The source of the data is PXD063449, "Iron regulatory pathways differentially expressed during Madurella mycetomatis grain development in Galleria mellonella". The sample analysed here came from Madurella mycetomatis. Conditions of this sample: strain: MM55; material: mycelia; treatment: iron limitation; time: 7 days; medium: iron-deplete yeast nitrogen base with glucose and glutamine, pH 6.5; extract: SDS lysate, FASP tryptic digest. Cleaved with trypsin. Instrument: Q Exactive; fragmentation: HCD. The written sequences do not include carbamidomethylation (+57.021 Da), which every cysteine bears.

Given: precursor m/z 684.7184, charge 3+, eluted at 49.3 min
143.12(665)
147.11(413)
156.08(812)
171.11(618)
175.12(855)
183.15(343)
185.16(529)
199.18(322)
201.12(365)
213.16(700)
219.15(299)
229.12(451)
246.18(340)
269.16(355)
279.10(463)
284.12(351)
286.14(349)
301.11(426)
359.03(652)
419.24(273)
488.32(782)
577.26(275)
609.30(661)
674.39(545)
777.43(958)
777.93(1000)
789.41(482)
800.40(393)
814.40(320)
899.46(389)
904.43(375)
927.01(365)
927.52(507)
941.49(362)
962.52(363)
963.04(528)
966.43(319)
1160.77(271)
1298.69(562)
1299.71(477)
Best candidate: KALADVRPIAIDDADSIIR
Estimated confidence: confident, 99%
Formula: C89H154N26O29 | Calculated monoisotopic mass: 2051.1375 Da | Precursor error: -2.0 ppm | Explained intensity: 37% | Bond coverage: 9 of 18 | From protein: homocitrate synthase (MMYC01_204791, A0A175W3F7) | Measured neutral mass: 2051.133 Da | Peptide ends: one end was not made by the enzyme | Residues whose order the peaks leave open: L3-D5, V6-R7, P8-I11, A14-D15, S16-I18
Marked peaks:
175.12: y1
286.14: internal-ADV
488.32: y4
674.39: y6
777.43: y14(2+)
777.93: y14(2+) isotope
789.41: y7
904.43: y8
927.01: y17(2+)
927.52: y17(2+) isotope
962.52: y18(2+)
1298.69: y12